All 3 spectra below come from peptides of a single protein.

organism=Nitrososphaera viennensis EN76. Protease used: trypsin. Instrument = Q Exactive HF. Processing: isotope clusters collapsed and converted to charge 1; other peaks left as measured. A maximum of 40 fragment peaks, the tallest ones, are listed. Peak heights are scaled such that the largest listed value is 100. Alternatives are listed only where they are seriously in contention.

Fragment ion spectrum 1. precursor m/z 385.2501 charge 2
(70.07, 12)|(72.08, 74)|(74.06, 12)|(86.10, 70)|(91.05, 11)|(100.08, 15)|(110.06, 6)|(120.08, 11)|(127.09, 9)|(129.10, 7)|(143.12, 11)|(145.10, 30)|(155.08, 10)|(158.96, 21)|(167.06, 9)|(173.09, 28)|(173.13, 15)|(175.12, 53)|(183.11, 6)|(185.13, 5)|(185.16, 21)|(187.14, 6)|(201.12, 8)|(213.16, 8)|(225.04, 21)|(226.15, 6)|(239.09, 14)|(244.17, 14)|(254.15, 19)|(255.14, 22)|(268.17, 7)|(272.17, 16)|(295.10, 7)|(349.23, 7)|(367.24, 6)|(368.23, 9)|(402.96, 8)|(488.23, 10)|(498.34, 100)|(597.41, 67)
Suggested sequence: ATVILPR
Estimated confidence: firm, 98%
Peaks accounted for: Imm-P = 70.07, Imm-V = 72.08, Imm-T = 74.06, Imm-L/I = 86.10, a2+ = 145.10, b2-H2O+ = 155.08, b2+ = 173.09, int(TV-CO) = 173.13, y1+ = 175.12, int(TV-H2O) = 183.11, int(VI-CO) = 185.16, int(TV) = 201.12, int(VI) = 213.16, a3+ = 244.17, b3-H2O+ = 254.15, y2-NH3+ = 255.14, y2+ = 272.17, y3-H2O+ = 367.24, y3-NH3+ = 368.23, y4+ = 498.34, y5+ = 597.41

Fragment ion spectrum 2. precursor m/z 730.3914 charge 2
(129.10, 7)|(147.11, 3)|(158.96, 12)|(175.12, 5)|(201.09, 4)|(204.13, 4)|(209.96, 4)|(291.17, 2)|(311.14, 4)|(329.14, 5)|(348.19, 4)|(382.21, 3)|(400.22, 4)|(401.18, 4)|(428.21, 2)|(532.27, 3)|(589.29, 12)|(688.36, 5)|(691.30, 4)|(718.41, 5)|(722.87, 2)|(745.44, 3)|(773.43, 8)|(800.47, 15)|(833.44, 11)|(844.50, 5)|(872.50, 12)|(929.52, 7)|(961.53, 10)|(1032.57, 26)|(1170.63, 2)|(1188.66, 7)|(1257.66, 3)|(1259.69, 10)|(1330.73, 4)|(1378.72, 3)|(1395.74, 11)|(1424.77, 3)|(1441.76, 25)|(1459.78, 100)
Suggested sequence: EAAGVAKDVLETTR
Estimated confidence: firm, 99%
Peaks accounted for: y1+ = 175.12, b2+ = 201.09, b4-H2O+ = 311.14, b4+ = 329.14, a5+ = 400.22, b5+ = 428.21, y6+ = 718.41, y7+ = 833.44, y8+ = 961.53, y9+ = 1032.57, y11+ = 1188.66, y12+ = 1259.69, y13+ = 1330.73, parent+ = 1459.78

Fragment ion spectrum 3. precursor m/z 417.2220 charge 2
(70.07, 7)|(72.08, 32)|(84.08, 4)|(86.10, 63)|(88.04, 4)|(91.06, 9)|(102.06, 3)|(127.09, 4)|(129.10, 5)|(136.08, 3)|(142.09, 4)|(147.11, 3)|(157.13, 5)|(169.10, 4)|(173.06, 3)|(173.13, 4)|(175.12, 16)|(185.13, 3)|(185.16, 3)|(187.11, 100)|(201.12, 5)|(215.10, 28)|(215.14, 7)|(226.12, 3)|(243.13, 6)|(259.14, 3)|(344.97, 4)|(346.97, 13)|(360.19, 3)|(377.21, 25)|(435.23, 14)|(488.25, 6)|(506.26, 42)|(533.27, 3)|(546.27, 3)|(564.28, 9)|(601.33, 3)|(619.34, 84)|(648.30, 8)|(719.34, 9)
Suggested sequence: DVLETTR
Estimated confidence: firm, 99%
Peaks accounted for: Imm-V = 72.08, Imm-L/I = 86.10, a1+ = 88.04, Imm-E = 102.06, y1+ = 175.12, a2+ = 187.11, b2+ = 215.10, int(LE-CO) = 215.14, int(LE) = 243.13, y2-NH3+ = 259.14, y3-NH3+ = 360.19, y3+ = 377.21, y4-H2O+ = 488.25, y4+ = 506.26, y5-H2O+ = 601.33, y5+ = 619.34

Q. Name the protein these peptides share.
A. A-type ATP synthase subunit I (atpI, A0A060HN12).

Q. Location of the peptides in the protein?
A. ATVILPR (14-20), EAAGVAKDVLETTR (273-286), DVLETTR (280-286).

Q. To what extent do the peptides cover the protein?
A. Coverage: 21 of 711 residues, 3%.